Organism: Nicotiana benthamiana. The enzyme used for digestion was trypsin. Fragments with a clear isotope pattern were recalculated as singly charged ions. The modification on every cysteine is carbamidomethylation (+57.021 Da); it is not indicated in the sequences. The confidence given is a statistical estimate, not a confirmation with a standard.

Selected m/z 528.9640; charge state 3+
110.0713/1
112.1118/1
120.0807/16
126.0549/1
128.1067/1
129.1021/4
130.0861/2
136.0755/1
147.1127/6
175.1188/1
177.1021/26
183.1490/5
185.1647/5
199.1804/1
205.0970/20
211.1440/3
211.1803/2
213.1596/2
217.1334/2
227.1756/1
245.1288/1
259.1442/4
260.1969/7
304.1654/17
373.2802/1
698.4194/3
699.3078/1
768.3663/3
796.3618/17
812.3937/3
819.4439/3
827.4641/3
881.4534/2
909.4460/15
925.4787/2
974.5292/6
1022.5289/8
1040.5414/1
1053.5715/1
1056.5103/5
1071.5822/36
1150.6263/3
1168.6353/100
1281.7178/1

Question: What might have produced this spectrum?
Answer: GFVLPPFESTHILK
Estimated confidence: 0.99

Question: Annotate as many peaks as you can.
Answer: [(110.0713, "imm. H"), (120.0807, "imm. F"), (129.1021, "y1-H2O"), (130.0861, "y1-NH3"), (147.1127, "y1"), (177.1021, "a2"), (183.1490, "int LP-CO"), (185.1647, "int VL-CO"), (199.1804, "int IL-CO"), (205.0970, "b2"), (211.1440, "int LP"), (213.1596, "int VL"), (217.1334, "int PF-CO"), (227.1756, "int IL"), (245.1288, "int PF"), (260.1969, "y2"), (304.1654, "b3"), (373.2802, "y3"), (698.4194, "y6"), (699.3078, "int PFESTH"), (827.4641, "y7"), (974.5292, "y8"), (1053.5715, "y9-H2O"), (1071.5822, "y9"), (1150.6263, "y10-H2O"), (1168.6353, "y10"), (1281.7178, "y11")]

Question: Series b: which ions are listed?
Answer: b2 and b3.